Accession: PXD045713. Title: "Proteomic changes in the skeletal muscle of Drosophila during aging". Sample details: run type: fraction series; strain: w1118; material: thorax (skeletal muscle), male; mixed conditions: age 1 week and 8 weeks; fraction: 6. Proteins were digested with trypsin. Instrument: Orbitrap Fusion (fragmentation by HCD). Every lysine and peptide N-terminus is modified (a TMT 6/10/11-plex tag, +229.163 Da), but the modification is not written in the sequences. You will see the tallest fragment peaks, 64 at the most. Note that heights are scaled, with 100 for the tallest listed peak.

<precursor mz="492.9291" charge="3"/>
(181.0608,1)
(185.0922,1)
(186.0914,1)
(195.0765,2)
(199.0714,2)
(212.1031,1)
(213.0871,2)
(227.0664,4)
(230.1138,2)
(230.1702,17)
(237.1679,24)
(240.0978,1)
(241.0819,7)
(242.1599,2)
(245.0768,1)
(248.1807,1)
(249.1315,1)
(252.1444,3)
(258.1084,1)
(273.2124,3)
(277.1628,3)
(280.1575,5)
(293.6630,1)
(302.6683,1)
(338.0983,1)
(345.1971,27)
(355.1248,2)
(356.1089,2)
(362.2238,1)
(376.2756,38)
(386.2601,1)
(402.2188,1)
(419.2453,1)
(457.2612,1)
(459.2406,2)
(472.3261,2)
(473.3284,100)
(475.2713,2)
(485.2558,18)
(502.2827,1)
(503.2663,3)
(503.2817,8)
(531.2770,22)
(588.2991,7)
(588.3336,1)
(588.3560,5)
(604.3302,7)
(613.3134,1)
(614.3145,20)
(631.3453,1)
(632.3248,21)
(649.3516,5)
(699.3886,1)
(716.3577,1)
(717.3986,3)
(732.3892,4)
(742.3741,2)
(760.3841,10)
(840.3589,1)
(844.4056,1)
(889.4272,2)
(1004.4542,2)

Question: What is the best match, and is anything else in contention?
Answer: DWTQEDPK
Match confidence: 99%
Other contenders: none in contention

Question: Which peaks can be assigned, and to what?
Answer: {"185.0922": "internal DP-CO", "212.1031": "internal TQ-H2O", "213.0871": "internal DP", "227.0664": "internal ED-H2O", "230.1138": "internal TQ", "230.1702": "whole tag", "237.1679": "y2++", "240.0978": "internal QE-H2O", "245.0768": "internal ED", "258.1084": "internal QE", "345.1971": "b1", "376.2756": "y1", "473.3284": "y2", "503.2817": "a2", "531.2770": "b2", "588.3560": "y3", "604.3302": "a3", "614.3145": "b3-H2O", "632.3248": "b3", "699.3886": "y4-H2O", "717.3986": "y4", "732.3892": "a4", "742.3741": "b4-H2O", "760.3841": "b4", "889.4272": "b5", "1004.4542": "b6"}

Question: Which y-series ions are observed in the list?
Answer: y1, y2, y3 and y4.

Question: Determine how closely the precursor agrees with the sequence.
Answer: Error in ppm: -0.5 (calculated m/z 492.9293).

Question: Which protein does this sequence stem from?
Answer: Succinate--CoA ligase [ADP-forming] subunit beta, mitochondrial (ScsbetaA, Q95U38), residues 279 to 286.